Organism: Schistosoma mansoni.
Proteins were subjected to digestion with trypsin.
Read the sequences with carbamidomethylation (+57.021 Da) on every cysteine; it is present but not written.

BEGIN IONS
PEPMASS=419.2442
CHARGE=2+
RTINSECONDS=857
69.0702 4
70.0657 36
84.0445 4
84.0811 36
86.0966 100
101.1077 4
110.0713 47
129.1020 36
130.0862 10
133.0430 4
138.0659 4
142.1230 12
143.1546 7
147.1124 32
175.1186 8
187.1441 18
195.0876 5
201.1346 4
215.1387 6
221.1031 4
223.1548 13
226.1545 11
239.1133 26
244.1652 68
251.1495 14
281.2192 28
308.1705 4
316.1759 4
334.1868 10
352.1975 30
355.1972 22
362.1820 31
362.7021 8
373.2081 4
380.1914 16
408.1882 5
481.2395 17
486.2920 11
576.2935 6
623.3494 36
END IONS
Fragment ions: 147.11 -> y1 +K, 244.17 -> y2 +P, 373.21 -> y3 +E, 486.29 -> y4 +I, 623.35 -> y5 +H, 362.70 -> y6^2 +T, 215.14 -> b2 +IT, 352.20 -> b3 +H, 129.10 -> y1-H2O, 130.09 -> y1-NH3, 226.15 -> y2-H2O, 355.20 -> y3-H2O, 334.19 -> b3-H2O, 187.14 -> a2, 221.10 -> internal TH-H2O, 223.15 -> internal HI-CO, 239.11 -> internal TH, 251.15 -> internal HI, 362.18 -> internal HIE-H2O, 380.19 -> internal HIE, 481.24 -> internal THIE, 70.07 -> imm P, 84.04 -> imm E-H2O, 84.08 -> imm K-NH3, 86.10 -> imm L/I, 101.11 -> imm K, 110.07 -> imm H
Candidates, best first:
* ITHIEPK, 0.80
* LTHIEPK, 0.20
The sequence fits with Ile and with Leu.
Neutral mass: 836.474 Da